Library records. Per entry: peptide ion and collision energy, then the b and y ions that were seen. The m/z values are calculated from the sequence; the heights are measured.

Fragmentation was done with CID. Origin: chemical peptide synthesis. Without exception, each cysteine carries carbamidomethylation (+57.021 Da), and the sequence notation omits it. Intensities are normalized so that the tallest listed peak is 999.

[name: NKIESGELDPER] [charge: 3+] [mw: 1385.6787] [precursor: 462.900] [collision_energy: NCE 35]
175.119; 60 = y1
201.111; 200 = y3^2
243.145; 100 = b2
258.624; 150 = y4^2
286.656; 20 = b5^2
304.162; 70 = y2
315.166; 420 = y5^2
356.229; 80 = b3
379.688; 470 = y6^2
401.214; 929 = y3
408.198; 70 = y7^2
436.230; 829 = b8^2
451.714; 190 = y8^2
485.272; 190 = b4
493.743; 809 = b9^2
516.241; 999 = y4
542.269; 20 = b10^2
572.304; 170 = b5
606.791; 50 = b11^2
629.325; 400 = y5
636.825; 230 = y11^2
758.368; 480 = y6
871.452; 40 = b8
986.479; 50 = b9

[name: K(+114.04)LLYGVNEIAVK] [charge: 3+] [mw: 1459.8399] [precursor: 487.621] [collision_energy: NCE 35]
147.113; 50 = y1
215.655; 10 = y4^2
246.181; 90 = y2
317.218; 170 = y3
337.198; 430 = y6^2
345.203; 30 = b5^2
356.229; 80 = b2
386.732; 120 = y7^2
394.737; 799 = b6^2
415.243; 60 = y8^2
430.302; 200 = y4
451.758; 190 = b7^2
469.313; 180 = b3
496.774; 50 = y9^2
516.280; 180 = b8^2
553.316; 100 = y10^2
559.345; 200 = y5
572.822; 60 = b9^2
608.340; 120 = b10^2
609.858; 40 = y11^2
632.377; 90 = b4
657.874; 330 = b11^2
673.388; 999 = y6
689.398; 380 = b5
772.456; 20 = y7
788.466; 220 = b6
829.478; 30 = y8

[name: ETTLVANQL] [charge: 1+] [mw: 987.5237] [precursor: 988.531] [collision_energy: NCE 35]
332.145; 11 = b3
374.203; 42 = y3
445.229; 202 = b4
544.298; 489 = b5
615.335; 191 = b6
657.393; 138 = y6
729.378; 308 = b7
758.441; 191 = y7
857.436; 999 = b8
859.488; 32 = y8